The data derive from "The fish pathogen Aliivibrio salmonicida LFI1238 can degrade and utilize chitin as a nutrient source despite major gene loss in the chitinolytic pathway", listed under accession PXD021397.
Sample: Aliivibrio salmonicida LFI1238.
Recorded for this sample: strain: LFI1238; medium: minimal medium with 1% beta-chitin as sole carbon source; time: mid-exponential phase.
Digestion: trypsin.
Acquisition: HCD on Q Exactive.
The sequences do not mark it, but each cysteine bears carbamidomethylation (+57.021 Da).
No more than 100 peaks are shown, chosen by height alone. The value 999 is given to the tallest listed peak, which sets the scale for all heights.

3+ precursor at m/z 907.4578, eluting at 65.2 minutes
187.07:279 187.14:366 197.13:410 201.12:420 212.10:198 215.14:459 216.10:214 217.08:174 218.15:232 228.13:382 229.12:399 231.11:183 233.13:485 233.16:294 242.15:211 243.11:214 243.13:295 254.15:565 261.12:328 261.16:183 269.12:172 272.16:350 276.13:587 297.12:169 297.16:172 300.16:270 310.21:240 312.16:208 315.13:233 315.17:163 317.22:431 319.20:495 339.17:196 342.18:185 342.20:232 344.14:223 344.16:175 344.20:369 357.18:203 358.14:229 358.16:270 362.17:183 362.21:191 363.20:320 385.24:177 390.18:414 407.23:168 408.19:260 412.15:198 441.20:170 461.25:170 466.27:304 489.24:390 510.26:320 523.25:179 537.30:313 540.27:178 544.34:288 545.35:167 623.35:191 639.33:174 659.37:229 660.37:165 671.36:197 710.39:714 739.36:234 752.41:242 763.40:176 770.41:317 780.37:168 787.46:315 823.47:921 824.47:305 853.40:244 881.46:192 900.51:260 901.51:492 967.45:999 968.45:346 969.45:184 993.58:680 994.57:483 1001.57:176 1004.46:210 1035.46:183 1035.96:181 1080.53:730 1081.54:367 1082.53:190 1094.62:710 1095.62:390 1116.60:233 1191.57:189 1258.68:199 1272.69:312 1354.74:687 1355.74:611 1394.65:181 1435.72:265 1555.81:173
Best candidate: FQNVYGAGQSLSNPYTGILSIFSTR, very high, 99%
Mods: none; Precursor error: -3.3 ppm; Order not shown by the fragments: F1-Q2, Y5-A7, G8-L11, S12-N13, P14-Y15, G17-I18, S23-R25
Identified fragments:
- b2, 276.13
- internal-LSN-H2O, 297.16
- internal-LSN, 315.17
- internal-QNV, 342.18
- internal-PYT-H2O, 344.16
- internal-PYT, 362.17
- y3, 363.20
- b3, 390.18
- a4, 461.25
- b4, 489.24
- y4, 510.26
- y5, 623.35
- y6, 710.39
- b7, 780.37
- y7, 823.47
- y7 isotope, 824.47
- y9, 993.58
- y9 isotope, 994.57
- b10-NH3, 1035.46
- y10, 1094.62
- y10 isotope, 1095.62
- y12, 1354.74
- y12 isotope, 1355.74
- y14, 1555.81
Probable second peptide in the scan: ASLLDDQLNLSLNGFNTLQDNLGIK (3+, m/z 906.14): b3 272.16, y3 317.22, b4 385.24, y5 544.34, y6 659.37, y9 1001.57